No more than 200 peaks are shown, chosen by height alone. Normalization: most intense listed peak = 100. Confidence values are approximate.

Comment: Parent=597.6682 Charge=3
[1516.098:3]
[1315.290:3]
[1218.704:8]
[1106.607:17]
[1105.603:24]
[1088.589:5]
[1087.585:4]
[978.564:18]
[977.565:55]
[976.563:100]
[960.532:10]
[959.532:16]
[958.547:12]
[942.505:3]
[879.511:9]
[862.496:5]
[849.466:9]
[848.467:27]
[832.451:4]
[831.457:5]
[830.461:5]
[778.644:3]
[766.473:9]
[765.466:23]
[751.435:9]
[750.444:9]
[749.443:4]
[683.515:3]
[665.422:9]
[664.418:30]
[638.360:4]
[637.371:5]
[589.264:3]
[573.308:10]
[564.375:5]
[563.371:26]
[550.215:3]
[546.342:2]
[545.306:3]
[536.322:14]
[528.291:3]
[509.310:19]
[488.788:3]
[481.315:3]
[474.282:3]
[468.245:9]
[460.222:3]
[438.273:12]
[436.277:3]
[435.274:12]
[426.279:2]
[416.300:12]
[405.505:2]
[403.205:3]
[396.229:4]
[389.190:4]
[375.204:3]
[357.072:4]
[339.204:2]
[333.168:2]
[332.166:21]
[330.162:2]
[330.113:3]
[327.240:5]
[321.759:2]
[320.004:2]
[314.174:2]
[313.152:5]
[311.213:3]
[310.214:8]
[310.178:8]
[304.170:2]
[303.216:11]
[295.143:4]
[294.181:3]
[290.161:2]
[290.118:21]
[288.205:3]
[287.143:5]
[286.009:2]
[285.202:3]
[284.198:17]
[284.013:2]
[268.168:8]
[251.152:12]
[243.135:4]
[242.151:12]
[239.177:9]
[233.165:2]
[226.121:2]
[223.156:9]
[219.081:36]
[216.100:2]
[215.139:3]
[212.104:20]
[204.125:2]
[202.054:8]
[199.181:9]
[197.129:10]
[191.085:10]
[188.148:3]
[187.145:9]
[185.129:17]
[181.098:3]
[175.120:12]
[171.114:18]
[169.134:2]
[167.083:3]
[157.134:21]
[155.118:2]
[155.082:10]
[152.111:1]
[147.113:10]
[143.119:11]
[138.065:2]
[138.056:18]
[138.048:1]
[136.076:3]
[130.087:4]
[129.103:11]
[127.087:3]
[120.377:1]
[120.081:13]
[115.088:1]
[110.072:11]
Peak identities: 147.113 [y1+] | 303.216 [y2+] | 152.111 [y2++] | 416.300 [y3+] | 563.371 [y4+] | 664.418 [y5+] | 765.466 [y6+] | 879.511 [y7+] | 976.563 [y8+] | 488.788 [y8++] | 1105.603 [y9+] | 171.114 [b2+] | 284.198 [b3+] | 573.308 [b6+] | 129.103 [y1-H2O+] | 130.087 [y1-NH3+] | 546.342 [y4-NH3+] | 958.547 [y8-H2O+] | 959.532 [y8-NH3+] | 1087.585 [y9-H2O+] | 1088.589 [y9-NH3+] | 438.273 [b5-CH4SO+] | 509.310 [b6-CH4SO+] | 751.435 [b8-CH4SO+] | 143.119 [a2+] | 242.151 [internal GLA] | 290.118 [internal AM[Oxidation]A] | 295.143 [internal PNT-H2O] | 313.152 [internal PNT] | 314.174 [internal ALE] | 332.166 [internal LAM[Oxidation]] | 389.190 [internal GLAM[Oxidation]] | 403.205 [internal LAM[Oxidation]A] | 120.081 [F immonium] | 285.202 [b3+ 13C] | 333.168 [internal LAM[Oxidation] 13C] | 564.375 [y4+ 13C] | 665.422 [y5+ 13C] | 766.473 [y6+ 13C] | 960.532 [y8-NH3+ 13C] | 977.565 [y8+ 13C] | 978.564 [y8+ 13C2] | 1106.607 [y9+ 13C]
Candidate sequences:
1. LGLAM[Oxidation]ALEPNTTFLRK (99%)
Mods: oxidation on M5; Error: +3.8 ppm; Source protein: Fanconi anemia group E protein (FANCE, Q9HB96); Taxon: Homo sapiens; Precursor neutral mass: 1789.983 Da; Residues the ladder does not order: L1-G2, A4-A6

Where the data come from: Biological source: Homo sapiens. Peptides were produced with trypsin as the protease. MS/MS fragmentation: HCD.